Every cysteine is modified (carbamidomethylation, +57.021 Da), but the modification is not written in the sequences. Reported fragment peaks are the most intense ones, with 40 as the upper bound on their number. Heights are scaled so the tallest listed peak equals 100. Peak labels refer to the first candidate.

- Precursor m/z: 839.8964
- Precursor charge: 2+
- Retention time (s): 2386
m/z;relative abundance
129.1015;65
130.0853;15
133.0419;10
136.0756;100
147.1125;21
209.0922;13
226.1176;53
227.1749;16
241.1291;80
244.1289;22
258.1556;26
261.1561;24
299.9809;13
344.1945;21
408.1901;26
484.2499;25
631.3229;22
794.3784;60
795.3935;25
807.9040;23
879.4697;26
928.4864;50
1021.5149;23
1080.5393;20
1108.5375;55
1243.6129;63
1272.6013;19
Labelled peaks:
- y1, 147.1125
- y2, 261.1561
- y3, 408.1901
- b2, 258.1556
- b4, 484.2499
- b5, 631.3229
- b6, 794.3784
- b8, 1021.5149
- b9, 1108.5375
- y1-H2O, 129.1015
- y1-NH3, 130.0853
- y2-NH3, 244.1289
- y3-CH4SO, 344.1945
- b2-NH3, 241.1291
- a9, 1080.5393
- immonium Y, 136.0756
Match: TRPEFYLNSYM(+15.99)NK, confident, 99%
PTMs: oxidation on M11 | Molecular formula: C75H111N19O23S | Calculated monoisotopic mass: 1677.7821 Da | Mass error: -2.3 ppm | Neutral mass: 1677.778 Da

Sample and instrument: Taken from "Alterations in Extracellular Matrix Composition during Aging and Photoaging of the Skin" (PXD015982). Sample source (organism): Homo sapiens. The sample: material: skin, forearm (sun-exposed); extract: cellular fraction (NaCl/CHAPS). The protease here was trypsin. The instrument used was LTQ Orbitrap Velos.